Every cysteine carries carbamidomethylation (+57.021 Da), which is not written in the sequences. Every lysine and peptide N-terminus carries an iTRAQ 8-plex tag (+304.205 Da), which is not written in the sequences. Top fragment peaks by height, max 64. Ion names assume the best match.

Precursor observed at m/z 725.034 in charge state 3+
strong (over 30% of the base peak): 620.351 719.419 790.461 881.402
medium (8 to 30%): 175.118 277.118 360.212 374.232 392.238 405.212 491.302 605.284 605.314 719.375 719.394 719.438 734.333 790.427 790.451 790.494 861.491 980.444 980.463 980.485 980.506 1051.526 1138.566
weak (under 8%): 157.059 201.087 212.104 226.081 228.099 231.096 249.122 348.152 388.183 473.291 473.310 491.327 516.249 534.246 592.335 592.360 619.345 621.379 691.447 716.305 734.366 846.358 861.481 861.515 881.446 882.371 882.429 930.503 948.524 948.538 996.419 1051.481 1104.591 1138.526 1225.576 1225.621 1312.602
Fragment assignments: y1 (175.118), y3 (405.212), y4 (534.246), y5 (605.284), y6 (734.333), y7 (881.402), y8 (980.463), y9 (1051.481), y10 (1138.526), y11 (1225.576), y12 (1312.602), b1 (392.238), b2 (491.302), b3 (620.351), b4 (719.419), b5 (790.461), b6 (861.491), b7 (948.524), y3-NH3 (388.183), y4-H2O (516.249), y6-H2O (716.305), y17-H2O++ (882.429), b2-H2O (473.291), b7-H2O (930.503), b9-H2O (1104.591), a3 (592.360), internal-EA (201.087), internal-ET (231.096), internal-FE-CO (249.122), internal-FE (277.118), internal-FEA (348.152)
Top candidate: SVEVAASSSAVFEAETER
Estimated probability: 99%
Alternative assignments: nothing close
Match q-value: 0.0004; Organism: Felis catus; Precursor neutral mass: 2172.080 Da

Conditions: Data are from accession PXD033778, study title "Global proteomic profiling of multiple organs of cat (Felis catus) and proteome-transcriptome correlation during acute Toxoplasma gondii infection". The biological material was derived from Felis catus. Experimental condition: time: 7 days post-infection. The proteins had been digested by trypsin. The instrument in this experiment was TripleTOF 5600.